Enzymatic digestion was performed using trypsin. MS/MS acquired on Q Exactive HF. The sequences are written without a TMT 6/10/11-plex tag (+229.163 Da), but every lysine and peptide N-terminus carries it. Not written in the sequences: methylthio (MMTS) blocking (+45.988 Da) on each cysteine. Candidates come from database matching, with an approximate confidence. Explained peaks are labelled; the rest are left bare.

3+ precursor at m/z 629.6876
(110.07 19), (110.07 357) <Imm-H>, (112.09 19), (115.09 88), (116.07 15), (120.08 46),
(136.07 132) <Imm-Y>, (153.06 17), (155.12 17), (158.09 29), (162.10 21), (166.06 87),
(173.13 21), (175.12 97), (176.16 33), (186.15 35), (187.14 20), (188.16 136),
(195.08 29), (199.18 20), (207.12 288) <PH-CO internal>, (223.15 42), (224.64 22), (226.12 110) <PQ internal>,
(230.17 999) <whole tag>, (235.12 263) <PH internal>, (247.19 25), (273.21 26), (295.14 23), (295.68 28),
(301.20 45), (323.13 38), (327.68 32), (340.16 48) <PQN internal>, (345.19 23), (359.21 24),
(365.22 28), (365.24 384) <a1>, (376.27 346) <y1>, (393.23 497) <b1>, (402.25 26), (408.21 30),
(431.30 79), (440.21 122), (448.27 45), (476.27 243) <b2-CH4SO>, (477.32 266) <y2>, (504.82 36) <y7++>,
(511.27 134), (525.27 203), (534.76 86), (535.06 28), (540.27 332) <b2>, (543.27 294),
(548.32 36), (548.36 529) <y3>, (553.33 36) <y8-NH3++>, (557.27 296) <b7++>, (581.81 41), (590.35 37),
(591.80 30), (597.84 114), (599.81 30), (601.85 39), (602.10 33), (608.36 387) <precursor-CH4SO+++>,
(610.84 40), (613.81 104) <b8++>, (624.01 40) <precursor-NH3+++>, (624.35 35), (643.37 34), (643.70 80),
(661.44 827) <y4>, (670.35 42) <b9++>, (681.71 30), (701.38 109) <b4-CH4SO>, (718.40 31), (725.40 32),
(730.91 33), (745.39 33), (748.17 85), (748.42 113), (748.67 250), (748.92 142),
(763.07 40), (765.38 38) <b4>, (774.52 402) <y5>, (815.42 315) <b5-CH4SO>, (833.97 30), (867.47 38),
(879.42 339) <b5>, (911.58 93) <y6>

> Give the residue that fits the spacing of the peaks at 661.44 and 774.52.
Difference 113.08, in line with leucine or isoleucine (L/I) (residue mass 113.08).

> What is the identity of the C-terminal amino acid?
Residue: lysine (K).

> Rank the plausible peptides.
#1 YM(+15.99)PQNPHIIATK: 99%

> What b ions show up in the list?
b1, b2, b4, b5, b7, b8 and b9.

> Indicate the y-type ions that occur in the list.
y1, y2, y3, y4, y5, y6 and y7.